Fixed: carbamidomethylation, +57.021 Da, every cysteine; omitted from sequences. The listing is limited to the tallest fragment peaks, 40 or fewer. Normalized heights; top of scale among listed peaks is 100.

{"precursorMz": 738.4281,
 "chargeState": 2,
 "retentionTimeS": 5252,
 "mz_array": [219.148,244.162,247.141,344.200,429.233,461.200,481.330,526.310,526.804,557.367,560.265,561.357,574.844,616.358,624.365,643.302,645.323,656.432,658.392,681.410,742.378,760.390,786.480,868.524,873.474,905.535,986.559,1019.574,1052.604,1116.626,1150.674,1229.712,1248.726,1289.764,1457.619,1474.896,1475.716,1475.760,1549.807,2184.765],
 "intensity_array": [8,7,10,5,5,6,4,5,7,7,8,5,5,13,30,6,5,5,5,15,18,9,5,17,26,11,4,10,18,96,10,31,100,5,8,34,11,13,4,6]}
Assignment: FVLPSFEVTVIPK (high, 99%)
Modifications: none; Theoretical neutral mass: 1474.8436 Da; Cleavages seen: 6 of 12; Measured neutral mass: 1474.842 Da; Residues whose order the peaks leave open: F1-V2, S5-E7, T9-I11, P12-K13
Fragment ions:
m/z 244.162: y2
m/z 557.367: y5
m/z 656.432: y6
m/z 1019.574: y9
m/z 1116.626: y10
m/z 1229.712: y11
m/z 247.141: b2
m/z 219.148: a2
m/z 429.233: internal-EVTV
m/z 461.200: internal-PSFE

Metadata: Cleavage enzyme: trypsin. Spectra from timsTOF Pro.